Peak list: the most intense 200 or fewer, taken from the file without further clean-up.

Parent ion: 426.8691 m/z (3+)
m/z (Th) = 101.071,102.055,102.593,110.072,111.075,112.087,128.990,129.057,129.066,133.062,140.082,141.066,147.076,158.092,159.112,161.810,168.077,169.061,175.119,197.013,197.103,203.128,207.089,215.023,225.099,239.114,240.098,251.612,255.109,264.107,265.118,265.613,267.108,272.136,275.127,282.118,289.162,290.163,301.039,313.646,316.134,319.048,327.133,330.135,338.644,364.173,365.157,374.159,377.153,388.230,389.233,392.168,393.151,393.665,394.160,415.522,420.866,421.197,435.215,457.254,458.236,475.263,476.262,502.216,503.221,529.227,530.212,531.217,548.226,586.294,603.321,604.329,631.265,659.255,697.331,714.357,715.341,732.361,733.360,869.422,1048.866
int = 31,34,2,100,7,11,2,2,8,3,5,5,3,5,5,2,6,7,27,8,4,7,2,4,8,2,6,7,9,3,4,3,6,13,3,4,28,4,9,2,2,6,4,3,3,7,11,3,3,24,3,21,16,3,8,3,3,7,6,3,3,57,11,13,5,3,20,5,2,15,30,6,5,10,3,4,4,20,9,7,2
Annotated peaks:
175.119: y1
289.162: y2
388.230: y3
475.263: y4
603.321: y5
732.361: y6
869.422: y7
435.215: y7++
338.644: b6++
272.136: y2-NH3
457.254: y4-H2O
458.236: y4-NH3
586.294: y5-NH3
714.357: y6-H2O
715.341: y6-NH3
168.077: b2-H2O
169.061: b2-NH3
255.109: b3-H2O
392.168: b4-H2O
393.151: b4-NH3
529.227: b5-H2O
530.212: b5-NH3
265.118: b5-H2O++
659.255: b6-NH3
393.665: b7-H2O++
394.160: b7-NH3++
101.071: a1
158.092: a2
420.866: precursor-H2O+++
421.197: precursor-NH3+++
197.103: SH-CO internal
207.089: SH-H2O internal
225.099: SH internal
239.114: HE-CO internal
264.107: GSH-H2O internal
267.108: HE internal
275.127: HH internal
282.118: GSH internal
102.055: immonium E
110.072: immonium H
112.087: immonium R-NH3
111.075: immonium H M+1
290.163: y2 M+1
389.233: y3 M+1
531.217: b5-NH3 M+1
604.329: y5 M+1
733.360: y6 M+1
Peptide candidates:
1. QGSHHEQSVNR - 99%
Intensity explained: 78%
Bond coverage: 7 of 10
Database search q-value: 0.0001
Protein match: Filaggrin (FLG, P20930)
Precursor neutral mass: 1277.585 Da

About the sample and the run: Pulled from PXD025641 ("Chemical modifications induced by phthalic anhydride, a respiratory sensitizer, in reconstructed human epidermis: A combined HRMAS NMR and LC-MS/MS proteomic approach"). The sample was obtained from Homo sapiens. Sample details: material: reconstructed human epidermis; treatment: phthalic anhydride (13C). Proteins were subjected to digestion with trypsin. Data acquired on Q Exactive HF.